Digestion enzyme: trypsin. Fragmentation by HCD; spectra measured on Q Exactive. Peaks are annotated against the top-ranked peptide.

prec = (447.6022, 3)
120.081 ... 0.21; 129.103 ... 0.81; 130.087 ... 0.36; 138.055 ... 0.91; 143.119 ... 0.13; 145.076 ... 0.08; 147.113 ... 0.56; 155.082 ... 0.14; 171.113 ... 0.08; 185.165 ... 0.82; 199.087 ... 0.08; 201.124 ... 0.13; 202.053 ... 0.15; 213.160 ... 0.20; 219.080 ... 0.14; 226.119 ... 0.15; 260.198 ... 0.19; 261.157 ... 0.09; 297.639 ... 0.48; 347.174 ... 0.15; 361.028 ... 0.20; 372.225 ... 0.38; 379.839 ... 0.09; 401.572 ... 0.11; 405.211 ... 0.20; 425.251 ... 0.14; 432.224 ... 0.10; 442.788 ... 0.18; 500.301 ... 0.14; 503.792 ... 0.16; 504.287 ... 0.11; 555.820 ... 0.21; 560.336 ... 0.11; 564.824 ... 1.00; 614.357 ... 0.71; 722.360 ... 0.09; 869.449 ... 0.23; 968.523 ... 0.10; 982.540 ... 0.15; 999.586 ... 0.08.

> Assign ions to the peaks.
{"y_1": 147.11, "y_2": 260.20, "y_8²⁺": 442.79, "y_9²⁺": 500.30, "y_10²⁺": 564.82, "y_11²⁺": 614.36, "b_2": 213.16, "b_9": 982.54, "y_1-H2O": 129.10, "y_1-NH3": 130.09, "y_10-H2O²⁺": 555.82, "a_2": 185.17}

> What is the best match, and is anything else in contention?
IVEDAIRQGVLK
ID confidence: very high, 99%
Alternatives: -

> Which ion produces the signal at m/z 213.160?
The peak at m/z 213.160 belongs to b_2, i.e. the first 2 residues (IV), charge 1+.

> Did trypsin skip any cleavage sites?
Missed cleavage count: 1; located after R7.

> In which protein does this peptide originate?
D-glutamate cyclase, mitochondrial (Dglucy, Q8BH86), residues 387 to 398.